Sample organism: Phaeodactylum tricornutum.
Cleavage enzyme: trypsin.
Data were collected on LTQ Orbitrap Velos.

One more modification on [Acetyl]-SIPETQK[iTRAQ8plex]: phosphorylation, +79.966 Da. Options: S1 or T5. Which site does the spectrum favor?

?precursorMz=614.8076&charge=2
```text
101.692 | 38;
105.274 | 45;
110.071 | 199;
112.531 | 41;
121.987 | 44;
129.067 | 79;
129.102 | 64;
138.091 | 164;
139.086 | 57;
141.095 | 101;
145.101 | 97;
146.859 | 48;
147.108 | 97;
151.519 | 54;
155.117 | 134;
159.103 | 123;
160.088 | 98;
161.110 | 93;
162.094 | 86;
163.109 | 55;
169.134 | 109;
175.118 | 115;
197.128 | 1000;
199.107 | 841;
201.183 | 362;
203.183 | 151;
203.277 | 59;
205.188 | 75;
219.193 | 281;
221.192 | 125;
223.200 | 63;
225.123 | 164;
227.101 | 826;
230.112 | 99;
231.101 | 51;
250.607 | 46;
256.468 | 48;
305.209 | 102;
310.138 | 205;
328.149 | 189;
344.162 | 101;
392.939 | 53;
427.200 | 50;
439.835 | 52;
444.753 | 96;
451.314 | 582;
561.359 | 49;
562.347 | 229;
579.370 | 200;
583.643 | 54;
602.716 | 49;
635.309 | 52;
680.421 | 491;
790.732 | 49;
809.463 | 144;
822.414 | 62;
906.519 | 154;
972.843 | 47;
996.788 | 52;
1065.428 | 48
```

The site is S1: [Acetyl]-S[Phospho]IPETQK[iTRAQ8plex]. The signal assigned to y3 at 680.421, y4 at 809.463 and y5 at 906.519 is compatible with S1 and not with T5.

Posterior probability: 0.99
Identified fragments:
| m/z | ion |
|---|---|
| 451.314 | y1 +K[iTRAQ8plex] |
| 579.370 | y2 +Q |
| 680.421 | y3 +T |
| 809.463 | y4 +E |
| 906.519 | y5 +P |
| 561.359 | y2-18 |
| 562.347 | y2-17 |
| 444.753 | y5-18^2+ |
| 225.123 | b2-98 |
| 310.138 | internal PET-18 |
| 328.149 | internal PET |
| 305.209 | intact tag |